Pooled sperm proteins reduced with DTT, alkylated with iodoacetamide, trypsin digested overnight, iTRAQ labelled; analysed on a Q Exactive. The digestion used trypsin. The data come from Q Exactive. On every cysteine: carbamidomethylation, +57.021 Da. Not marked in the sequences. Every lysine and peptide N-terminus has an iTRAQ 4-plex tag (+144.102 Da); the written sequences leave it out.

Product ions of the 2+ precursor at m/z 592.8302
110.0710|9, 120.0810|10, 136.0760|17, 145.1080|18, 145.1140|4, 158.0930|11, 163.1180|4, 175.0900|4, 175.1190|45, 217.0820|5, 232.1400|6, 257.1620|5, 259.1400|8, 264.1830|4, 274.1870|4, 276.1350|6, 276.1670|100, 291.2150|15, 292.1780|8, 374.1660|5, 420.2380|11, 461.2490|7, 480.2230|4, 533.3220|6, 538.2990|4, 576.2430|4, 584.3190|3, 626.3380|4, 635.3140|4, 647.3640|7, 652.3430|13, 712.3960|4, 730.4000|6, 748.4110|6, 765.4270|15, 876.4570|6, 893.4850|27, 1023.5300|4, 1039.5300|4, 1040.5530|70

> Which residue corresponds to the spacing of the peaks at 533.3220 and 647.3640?
Peak-to-peak difference 114.0420; matches asparagine (N), residue mass 114.0429.

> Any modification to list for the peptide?
No, none to report.

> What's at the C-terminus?
Arginine (R)

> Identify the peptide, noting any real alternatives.
* FQINTYVR: 0.99

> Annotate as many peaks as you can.
175.1190 is y1 | 893.4850 is y7 | 145.1080 is whole tag | 136.0760 is immonium Y | 765.4270 is y6 | 652.3430 is y5 | 420.2380 is b2 | 158.0930 is y1-17 | 120.0810 is immonium F | 292.1780 is b1 | 647.3640 is b4 | 748.4110 is b5 | 730.4000 is b5-18 | 876.4570 is y7-17 | 533.3220 is b3 | 257.1620 is y2-17 | 264.1830 is a1 | 635.3140 is y5-17 | 274.1870 is y2 | 538.2990 is y4 | 584.3190 is precursor-17^2

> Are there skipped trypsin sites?
None were missed.

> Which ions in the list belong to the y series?
y1, y2, y4, y5, y6 and y7.